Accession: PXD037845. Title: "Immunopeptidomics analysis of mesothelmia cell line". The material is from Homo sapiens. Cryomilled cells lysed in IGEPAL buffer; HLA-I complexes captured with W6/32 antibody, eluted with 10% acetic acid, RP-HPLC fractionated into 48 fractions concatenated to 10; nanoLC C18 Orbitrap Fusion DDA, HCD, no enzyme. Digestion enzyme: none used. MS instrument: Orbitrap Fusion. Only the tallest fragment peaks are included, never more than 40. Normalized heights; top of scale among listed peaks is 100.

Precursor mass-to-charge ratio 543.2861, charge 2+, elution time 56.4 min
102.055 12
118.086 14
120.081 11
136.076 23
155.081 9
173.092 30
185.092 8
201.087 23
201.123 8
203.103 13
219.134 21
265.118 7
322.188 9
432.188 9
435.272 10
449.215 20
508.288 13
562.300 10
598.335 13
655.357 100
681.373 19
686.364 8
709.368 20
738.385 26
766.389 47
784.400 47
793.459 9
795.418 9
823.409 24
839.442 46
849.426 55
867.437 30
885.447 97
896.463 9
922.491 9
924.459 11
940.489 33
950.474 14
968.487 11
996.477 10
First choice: YERLFGTTV
Match confidence: 99%
Other possibilities: nothing close
Modified residues: none
Elemental formula: C50H76N12O15
Theoretical neutral mass: 1084.5553 Da
Matched intensity: 47%
Backbone bonds with an ion: 7 of 8
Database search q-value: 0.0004
Protein: V-type proton ATPase subunit S1 (ATP6AP1, Q15904)
Position in protein: 313-321
Protein's organism: Homo sapiens
Stretches of unproven order: Y1-E2
Peaks accounted for:
| m/z | ion |
|---|---|
| 118.086 | y(1) |
| 219.134 | y(2) |
| 793.459 | y(7) |
| 449.215 | b(3) |
| 562.300 | b(4) |
| 709.368 | b(5) |
| 766.389 | b(6) |
| 867.437 | b(7) |
| 968.487 | b(8) |
| 201.123 | y(2)-H2O |
| 432.188 | b(3)-NH3 |
| 849.426 | b(7)-H2O |
| 950.474 | b(8)-H2O |
| 265.118 | a(2) |
| 681.373 | a(5) |
| 839.442 | a(7) |
| 940.489 | a(8) |
| 102.055 | imm. E |
| 120.081 | imm. F |
| 136.076 | imm. Y |
Likely interfering peptide: AETEGYLRF, 2+, precursor 543.27. Ions: b(2) 201.087, y(2) 322.188, y(3) 435.272, y(4) 598.335, y(5) 655.357, y(6) 784.400, y(7) 885.447